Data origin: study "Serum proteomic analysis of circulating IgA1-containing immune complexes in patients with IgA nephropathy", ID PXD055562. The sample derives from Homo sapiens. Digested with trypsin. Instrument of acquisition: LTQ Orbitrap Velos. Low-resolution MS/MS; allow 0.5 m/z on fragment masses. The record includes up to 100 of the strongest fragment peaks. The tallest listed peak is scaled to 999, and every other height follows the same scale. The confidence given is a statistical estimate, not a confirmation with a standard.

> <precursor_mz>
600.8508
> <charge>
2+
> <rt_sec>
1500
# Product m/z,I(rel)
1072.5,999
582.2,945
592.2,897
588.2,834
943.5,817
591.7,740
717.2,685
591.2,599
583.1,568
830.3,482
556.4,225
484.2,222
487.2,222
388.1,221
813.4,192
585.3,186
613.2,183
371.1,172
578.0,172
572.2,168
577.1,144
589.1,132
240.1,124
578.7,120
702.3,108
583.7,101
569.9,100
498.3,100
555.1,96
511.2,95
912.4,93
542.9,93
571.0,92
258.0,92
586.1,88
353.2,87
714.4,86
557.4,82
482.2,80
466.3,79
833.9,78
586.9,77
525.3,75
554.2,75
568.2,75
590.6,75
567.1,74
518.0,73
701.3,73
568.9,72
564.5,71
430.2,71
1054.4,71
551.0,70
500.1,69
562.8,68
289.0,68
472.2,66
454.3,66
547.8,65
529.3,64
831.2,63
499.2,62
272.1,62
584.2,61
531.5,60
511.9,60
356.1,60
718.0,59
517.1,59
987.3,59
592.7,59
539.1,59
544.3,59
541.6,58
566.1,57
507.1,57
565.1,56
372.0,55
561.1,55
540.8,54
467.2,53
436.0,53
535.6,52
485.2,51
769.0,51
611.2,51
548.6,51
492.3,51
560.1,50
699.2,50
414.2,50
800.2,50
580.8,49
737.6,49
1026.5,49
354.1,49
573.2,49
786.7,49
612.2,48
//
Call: KELLETVVNR, 99%
Theoretical neutral mass: 1199.6874 Da
Precursor error: -0.3 ppm
Matched intensity: 46%
Cleavages seen: 9 of 9
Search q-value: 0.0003
Precursor neutral mass: 1199.687 Da
Order taken from the database: none
Labelled peaks: 240.1 (b(2)-18) | 258.0 (b(2)) | 289.0 (y(2)) | 353.2 (b(3)-18) | 371.1 (b(3)) | 372.0 (b(3) 13C) | 388.1 (y(3)) | 484.2 (b(4)) | 485.2 (b(4) 13C) | 487.2 (y(4)) | 588.2 (y(5)) | 589.1 (y(5) 13C) | 592.2 (prec-18^2) | 613.2 (b(5)) | 714.4 (b(6)) | 717.2 (y(6)) | 813.4 (b(7)) | 830.3 (y(7)) | 831.2 (y(7) 13C) | 912.4 (b(8)) | 943.5 (y(8)) | 1026.5 (b(9)) | 1054.4 (y(9)-18) | 1072.5 (y(9))